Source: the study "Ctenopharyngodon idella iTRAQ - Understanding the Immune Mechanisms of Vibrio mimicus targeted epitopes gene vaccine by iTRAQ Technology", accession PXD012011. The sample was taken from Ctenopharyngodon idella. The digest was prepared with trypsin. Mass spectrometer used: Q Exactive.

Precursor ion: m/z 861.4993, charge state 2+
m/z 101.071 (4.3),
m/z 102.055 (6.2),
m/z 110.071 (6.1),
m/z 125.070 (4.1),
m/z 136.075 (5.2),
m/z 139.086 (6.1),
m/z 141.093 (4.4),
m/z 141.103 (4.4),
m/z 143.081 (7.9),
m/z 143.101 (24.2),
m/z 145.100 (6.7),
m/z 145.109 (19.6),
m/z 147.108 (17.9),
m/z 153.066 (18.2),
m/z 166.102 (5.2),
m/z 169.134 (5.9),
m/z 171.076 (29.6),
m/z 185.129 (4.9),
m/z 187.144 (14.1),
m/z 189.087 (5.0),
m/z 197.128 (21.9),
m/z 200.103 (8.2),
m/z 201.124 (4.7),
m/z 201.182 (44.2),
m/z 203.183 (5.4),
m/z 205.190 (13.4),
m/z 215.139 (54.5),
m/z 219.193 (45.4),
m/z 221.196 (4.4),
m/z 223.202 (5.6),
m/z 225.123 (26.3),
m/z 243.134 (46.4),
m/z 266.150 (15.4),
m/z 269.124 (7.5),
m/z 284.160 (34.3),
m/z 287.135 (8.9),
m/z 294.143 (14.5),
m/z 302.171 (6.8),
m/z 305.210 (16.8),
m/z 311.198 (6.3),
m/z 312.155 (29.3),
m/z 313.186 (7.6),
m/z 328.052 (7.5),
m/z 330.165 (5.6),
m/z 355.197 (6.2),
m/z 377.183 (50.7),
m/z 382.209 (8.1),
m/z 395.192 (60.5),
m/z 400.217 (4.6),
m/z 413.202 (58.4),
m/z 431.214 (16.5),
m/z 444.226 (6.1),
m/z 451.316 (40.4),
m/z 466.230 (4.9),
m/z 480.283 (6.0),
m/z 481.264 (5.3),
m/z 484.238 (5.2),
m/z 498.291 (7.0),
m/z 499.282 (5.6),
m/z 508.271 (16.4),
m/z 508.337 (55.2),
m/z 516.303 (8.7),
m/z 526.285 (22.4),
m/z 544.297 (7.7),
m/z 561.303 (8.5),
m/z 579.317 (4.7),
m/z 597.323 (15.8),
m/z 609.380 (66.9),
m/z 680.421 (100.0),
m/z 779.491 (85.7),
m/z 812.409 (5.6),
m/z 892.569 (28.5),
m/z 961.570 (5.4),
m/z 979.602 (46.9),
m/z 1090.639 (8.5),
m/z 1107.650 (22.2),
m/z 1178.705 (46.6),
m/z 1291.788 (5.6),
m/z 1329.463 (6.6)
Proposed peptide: ELSTIAQSIVATGK[iTRAQ8plex]
Estimated confidence: 0.99
PTMs: an iTRAQ 8-plex tag on K14; Precursor error: -2.2 ppm; Intensity explained: 61%; Backbone bonds with an ion: 12 of 13; Protein match: Fructose-bisphosphate aldolase (A0A161BXA8); Position in protein: 15-28; Organism: Ctenopharyngodon idella
Assigned peaks: 680.421 (y4), 779.491 (y5), 609.380 (y3), 413.202 (b4-18), 508.337 (y2), 215.139 (a2), 979.602 (y7), 1178.705 (y9), 243.134 (b2), 451.316 (y1), 171.076 (internal ST-18), 312.155 (b3-18), 892.569 (y6), 225.123 (b2-18), 526.285 (b5-18), 1107.650 (y8), 305.210 (intact tag), 431.214 (b4), 597.323 (b6-18), 287.135 (internal AQS), 516.303 (a5), 1090.639 (y8-17), 200.103 (internal AQ), 544.297 (b5), 313.186 (internal IAQ), 269.124 (internal AQS-18), 302.171 (a3), 102.055 (a1), 330.165 (b3), 812.409 (b8-18), 1291.788 (y10), 189.087 (internal ST), 185.129 (internal IA), 201.124 (internal LS), 400.217 (internal IAQS), 101.071 (Imm-Q)